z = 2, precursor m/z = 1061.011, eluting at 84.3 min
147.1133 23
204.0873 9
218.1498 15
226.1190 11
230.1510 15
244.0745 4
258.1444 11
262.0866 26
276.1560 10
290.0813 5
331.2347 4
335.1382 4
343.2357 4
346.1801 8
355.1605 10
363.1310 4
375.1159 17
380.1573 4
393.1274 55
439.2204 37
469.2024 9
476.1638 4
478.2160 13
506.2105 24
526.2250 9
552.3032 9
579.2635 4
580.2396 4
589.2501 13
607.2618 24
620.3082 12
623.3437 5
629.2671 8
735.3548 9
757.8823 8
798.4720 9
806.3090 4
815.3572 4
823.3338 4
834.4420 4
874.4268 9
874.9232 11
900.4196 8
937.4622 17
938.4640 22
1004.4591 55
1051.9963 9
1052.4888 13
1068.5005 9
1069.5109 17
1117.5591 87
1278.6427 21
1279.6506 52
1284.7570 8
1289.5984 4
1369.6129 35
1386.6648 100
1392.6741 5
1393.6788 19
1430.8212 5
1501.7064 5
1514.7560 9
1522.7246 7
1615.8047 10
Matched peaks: 147.1133 is y(1) | 218.1498 is y(2) | 230.1510 is TK internal | 244.0745 is b(2)-H2O | 262.0866 is b(2) | 290.0813 is C(+57.02)E internal | 331.2347 is y(3) | 343.2357 is LTK internal | 346.1801 is TML internal | 375.1159 is b(3)-H2O | 393.1274 is b(3) | 478.2160 is a(4) | 506.2105 is b(4) | 579.2635 is a(5) | 589.2501 is b(5)-H2O | 607.2618 is b(5) | 620.3082 is y(5) | 735.3548 is b(6) | 757.8823 is y(14) 2+ | 834.4420 is y(7) | 1004.4591 is b(9) | 1051.9963 is parent-H2O 2+ | 1052.4888 is parent-NH3 2+ | 1117.5591 is y(10) | 1289.5984 is y(12) | 1386.6648 is y(13) | 1501.7064 is b(14) | 1514.7560 is y(14) | 1615.8047 is y(15)
Plausible peptides: {"C(+57.02)TMLTKPGDPGETIC(+57.02)EIAK": "secure, 99%"}
Chemical formula: C88H149N23O31S3
Share of listed intensity explained: 58%
Cleavages seen: 12 of 18
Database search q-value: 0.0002
From protein: UspA domain-containing protein (NEMVEDRAFT_v1g240837, A7RUT2)
Location: 95-113
Species: Nematostella vectensis
Observed mass: 2120.007 Da
Residues whose order the peaks leave open: C1-T2, G8-D9, P10-E12, T13-I14, C15-E16
Probably mixed in: AENGPQENPIMGQEAIYEK/2 at m/z 1059.50, with 276.1560 is y(2) | 439.2204 is y(3) | 469.2024 is b(5) | 552.3032 is y(4) | 623.3437 is y(5) | 937.4622 is y(8) | 1068.5005 is y(9) | 1278.6427 is y(11)

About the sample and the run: Sample organism: Nematostella vectensis. The proteins were cleaved with trypsin. Data were collected with HCD fragmentation on Q Exactive.